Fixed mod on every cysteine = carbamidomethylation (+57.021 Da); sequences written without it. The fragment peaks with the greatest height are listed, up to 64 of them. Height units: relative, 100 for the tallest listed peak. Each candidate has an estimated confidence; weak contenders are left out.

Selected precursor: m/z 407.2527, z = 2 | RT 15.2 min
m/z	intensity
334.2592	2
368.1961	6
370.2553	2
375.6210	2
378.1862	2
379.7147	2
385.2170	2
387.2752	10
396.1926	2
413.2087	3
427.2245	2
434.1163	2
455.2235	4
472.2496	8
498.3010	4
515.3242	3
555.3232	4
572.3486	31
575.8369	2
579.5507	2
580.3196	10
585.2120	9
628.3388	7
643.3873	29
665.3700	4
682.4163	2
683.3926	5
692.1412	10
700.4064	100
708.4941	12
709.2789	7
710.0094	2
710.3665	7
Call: LGAGQVIR [near certain]
Modifications: none | Formula: C35H64N12O10 | Intensity explained: 63% | Cleavages seen: 5 of 7 | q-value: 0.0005 | Neutral mass: 812.491 Da | Order not fixed by the main ion series: V6-R8
Annotation:
387.2752 y3
515.3242 y4
572.3486 y5
643.3873 y6
700.4064 y7
427.2245 b5
498.3010 y4-NH3
555.3232 y5-NH3
683.3926 y7-NH3

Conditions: The material is from Pythium sp. PV So7. Sample conditions: strain: Pi-S; material: cell-free culture filtrate; medium: Sabouraud dextrose broth; time: 7 days; treatment: 37 °C (body temperature). Digestion: trypsin. Tandem mass spectra were obtained on Bruker Daltonics micrOTOF series.